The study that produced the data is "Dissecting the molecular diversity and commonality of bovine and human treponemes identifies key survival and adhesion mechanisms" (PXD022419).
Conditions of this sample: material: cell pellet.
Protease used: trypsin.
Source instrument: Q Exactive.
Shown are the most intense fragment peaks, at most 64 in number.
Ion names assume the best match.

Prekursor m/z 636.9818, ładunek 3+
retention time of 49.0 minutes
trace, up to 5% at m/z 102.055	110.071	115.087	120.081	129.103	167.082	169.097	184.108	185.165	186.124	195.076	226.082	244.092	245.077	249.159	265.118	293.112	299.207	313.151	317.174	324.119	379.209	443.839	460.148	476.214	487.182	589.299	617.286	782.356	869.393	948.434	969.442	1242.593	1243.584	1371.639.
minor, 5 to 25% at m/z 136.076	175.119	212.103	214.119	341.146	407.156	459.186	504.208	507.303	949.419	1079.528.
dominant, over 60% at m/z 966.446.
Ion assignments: E immonium 102.055, F immonium 120.081, Y immonium 136.076, y1 175.119, PN-CO internal 184.108, a3 186.124, PN internal 212.103, b3 214.119, NE-H2O internal 226.082, NE internal 244.092, EY-CO internal 265.118, EY internal 293.112, PNE internal 341.146, y3 379.209, NEY internal 407.156, PSC(+57.02)D internal 460.148, PNEY internal 504.208, y4 507.303, y6 782.356, y7 869.393, y8-H2O 948.434, y8-NH3 949.419, y8 966.446, y9 1079.528, y10 1242.593, y11 1371.639
Top hit: GGVIPNEYIPSC(+57.02)DKGFR
Conf.: 0.99
Not ruled out: nothing close
Calculated monoisotopic mass: 1907.9200 Da
Matched intensity: 82%
Bonds covered: 10 of 16
Protein match: Elongation factor G (fusA, A0A0B7GY56)
Neutral mass: 1907.924 Da
Residues the ladder does not order: G1-V3, I4-N6, C12-D13, G15-F16